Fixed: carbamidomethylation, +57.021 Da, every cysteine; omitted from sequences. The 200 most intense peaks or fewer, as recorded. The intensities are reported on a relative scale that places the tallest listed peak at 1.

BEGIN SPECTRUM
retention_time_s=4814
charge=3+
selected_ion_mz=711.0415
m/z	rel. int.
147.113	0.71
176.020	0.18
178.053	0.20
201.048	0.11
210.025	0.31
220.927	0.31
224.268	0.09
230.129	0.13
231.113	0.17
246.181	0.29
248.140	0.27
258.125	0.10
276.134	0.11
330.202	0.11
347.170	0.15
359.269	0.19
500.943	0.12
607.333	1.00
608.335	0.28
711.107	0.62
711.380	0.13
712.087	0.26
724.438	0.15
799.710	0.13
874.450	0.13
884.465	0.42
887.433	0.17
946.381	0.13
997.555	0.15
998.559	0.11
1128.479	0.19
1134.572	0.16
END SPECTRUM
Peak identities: 147.11 [y1 +K], 246.18 [y2 +V], 359.27 [y3 +I], 724.44 [y6 +HLD], 884.47 [y7 +C], 997.56 [y8 +L], 607.33 [b5], 1134.57 [b10], 874.45 [b8-18], 608.34 [b5 isotope], 998.56 [y8 isotope]
Peptide call: VRHVDPSTNQLCHLDIVK, fairly confident, 90%
Matched intensity: 47%
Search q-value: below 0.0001
Taxon: Leishmania tarentolae
Order not shown by the fragments: V1-D5, P6-Q10, H13-D15

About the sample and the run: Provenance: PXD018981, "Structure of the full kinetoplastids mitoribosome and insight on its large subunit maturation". Species in the dataset: Leishmania tarentolae and Trypanosoma cruzi cruzi. Digestion: trypsin. The measurements were made on Q Exactive.